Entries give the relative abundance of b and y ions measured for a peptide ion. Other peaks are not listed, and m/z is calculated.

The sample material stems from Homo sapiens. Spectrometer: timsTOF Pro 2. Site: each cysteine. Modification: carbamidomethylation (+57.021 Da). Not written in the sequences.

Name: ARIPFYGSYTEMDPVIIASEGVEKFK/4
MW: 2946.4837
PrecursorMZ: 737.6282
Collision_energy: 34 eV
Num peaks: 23
276.1630 51 y4^2
341.2296 41 b3
422.2762 33 y3
446.7374 78 b8^2
551.3188 31 y4
585.3508 48 b5
707.4086 40 y6
708.9085 59 y13^2
748.4141 37 b6
766.4219 100 y14^2
831.9422 44 y15^2
892.4676 68 b8
896.4635 75 y16^2
923.4833 8 y8
946.9873 76 y17^2
994.5204 54 y9
1028.5190 24 y18^2
1055.5309 37 b9
1100.5458 81 y20^2
1107.6045 21 y10
1182.0774 54 y21^2
1220.6885 31 y11
1531.8367 46 y14

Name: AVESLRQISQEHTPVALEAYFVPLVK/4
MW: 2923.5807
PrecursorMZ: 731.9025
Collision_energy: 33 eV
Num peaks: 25
359.2653 22 y3
433.2627 30 y7^2
449.2613 44 b8^2
456.3181 68 y4
555.3865 33 y5
689.8573 19 b12^2
702.4549 97 y6
740.3812 45 b13^2
784.4312 13 b7
788.9075 36 b14^2
838.4418 35 b15^2
842.4771 21 y15^2
865.5182 38 y7
873.9603 100 b16^2
897.5153 23 b8
930.5023 38 b17^2
936.5553 39 y8
995.0236 51 b18^2
1014.5436 19 y18^2
1030.5422 40 b19^2
1065.5979 27 y9
1112.0739 74 b20^2
1112.6058 23 b10
1178.6820 19 y10
1185.6080 30 b21^2

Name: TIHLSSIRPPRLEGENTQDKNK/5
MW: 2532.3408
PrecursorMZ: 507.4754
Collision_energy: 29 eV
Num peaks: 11
261.1557 44 y2
352.1979 60 b3
389.2507 31 y3
424.2170 90 y7^2
454.7693 94 b8^2
465.2820 68 b4
504.2776 95 y4
632.3362 100 y5
733.3839 29 y6
779.4467 31 b14^2
847.4268 67 y7

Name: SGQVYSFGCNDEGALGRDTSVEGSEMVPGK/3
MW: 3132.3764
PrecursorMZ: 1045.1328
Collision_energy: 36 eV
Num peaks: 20
273.1194 61 b3
301.1870 76 y3
372.1878 66 b4
531.2960 93 y5
535.2511 65 b5
622.2831 6 b6
769.3515 44 b7
774.8698 52 y15^2
831.4118 58 y16^2
895.4411 62 y18^2
933.4346 53 y9
959.9624 80 y19^2
986.4036 38 b9
1183.0233 74 y23^2
1194.0139 40 b23^2
1256.5576 61 y24^2
1300.0736 57 y25^2
1302.0511 59 b25^2
1381.6052 83 y26^2
1417.1056 100 b27^2

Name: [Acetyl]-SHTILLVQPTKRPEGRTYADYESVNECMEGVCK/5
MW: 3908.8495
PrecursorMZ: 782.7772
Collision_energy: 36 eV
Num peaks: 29
267.1088 29 b2
307.1435 78 y2
362.1618 33 y6^2
368.1565 18 b3
403.7422 44 b7^2
406.2119 20 y3
442.1772 37 y7^2
463.2333 75 y4
467.7715 36 b8^2
481.2405 40 b4
506.6985 36 y8^2
563.7199 51 y9^2
592.2759 71 y5
594.3246 44 b5
613.2542 31 y10^2
707.4086 58 b6
708.9197 18 b12^2
721.2914 20 y12^2
723.3164 100 y6
806.4771 21 b7
883.3470 92 y7
928.5287 17 b16^2
934.5356 6 b8
1012.3896 43 y8
1126.4326 38 y9
1153.6162 44 b20^2
1225.5010 24 y10
1312.5331 7 y11
1343.1852 17 b23^2

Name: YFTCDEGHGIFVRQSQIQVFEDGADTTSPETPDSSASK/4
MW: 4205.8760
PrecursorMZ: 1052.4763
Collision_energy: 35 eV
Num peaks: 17
305.1819 59 y3
346.1665 91 y7^2
392.2140 19 y4
509.7380 100 y10^2
553.2540 44 y11^2
654.3017 36 y13^2
691.3257 58 y7
792.3734 36 y8
963.4336 69 b16^2
1018.4688 82 y10
1084.0049 30 b18^2
1105.5007 34 y11
1133.5391 57 b19^2
1206.5485 47 y12
1307.5962 23 y13
1422.6230 45 y14
1551.6985 58 b27^2